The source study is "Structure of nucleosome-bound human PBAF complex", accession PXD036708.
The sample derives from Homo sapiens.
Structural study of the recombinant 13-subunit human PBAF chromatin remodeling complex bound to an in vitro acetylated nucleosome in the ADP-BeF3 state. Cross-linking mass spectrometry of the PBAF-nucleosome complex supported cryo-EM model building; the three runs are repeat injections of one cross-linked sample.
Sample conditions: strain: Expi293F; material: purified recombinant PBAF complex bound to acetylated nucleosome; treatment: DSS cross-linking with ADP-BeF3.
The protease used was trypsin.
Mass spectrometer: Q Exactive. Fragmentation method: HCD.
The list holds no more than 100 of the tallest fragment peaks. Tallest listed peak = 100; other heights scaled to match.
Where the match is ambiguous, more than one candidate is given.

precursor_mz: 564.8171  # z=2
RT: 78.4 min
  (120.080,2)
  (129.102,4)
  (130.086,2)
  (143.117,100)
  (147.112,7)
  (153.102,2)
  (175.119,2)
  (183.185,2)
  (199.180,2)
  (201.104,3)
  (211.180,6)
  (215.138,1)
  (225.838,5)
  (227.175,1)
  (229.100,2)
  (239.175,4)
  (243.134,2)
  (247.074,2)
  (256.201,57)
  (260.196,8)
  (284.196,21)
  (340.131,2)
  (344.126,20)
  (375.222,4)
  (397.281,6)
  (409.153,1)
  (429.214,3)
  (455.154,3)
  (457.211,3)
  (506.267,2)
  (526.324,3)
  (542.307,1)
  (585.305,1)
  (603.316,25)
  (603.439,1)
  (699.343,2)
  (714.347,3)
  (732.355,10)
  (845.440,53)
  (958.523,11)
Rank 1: [+57.0215]-IILEPMDLK (prob. 0.85); something unlisted (prob. 0.15)
Mods: carbamidomethylation on the N-terminus
Elemental formula: C51H89N11O15S
Calculated mass: 1127.6260 Da
Intensity explained: 91%
Source protein: Protein polybromo-1 (PBRM1, Q86U86)
Protein positions: 561-569
Measured neutral mass: 1127.620 Da
Order not shown by the fragments: none
Identified fragments: 129.102 (y1-H2O), 130.086 (y1-NH3), 143.117 (a1), 147.112 (y1), 199.180 (int IL-CO), 201.104 (int PM-CO), 215.138 (int LE-CO), 227.175 (int IL), 229.100 (int PM), 243.134 (int LE), 247.074 (int MD), 256.201 (a2), 260.196 (y2), 284.196 (b2), 344.126 (int PMD), 375.222 (y3), 397.281 (b3), 457.211 (int PMDL), 506.267 (y4), 526.324 (b4), 585.305 (y5-H2O), 603.316 (y5), 714.347 (y6-H2O), 732.355 (y6), 845.440 (y7), 958.523 (y8)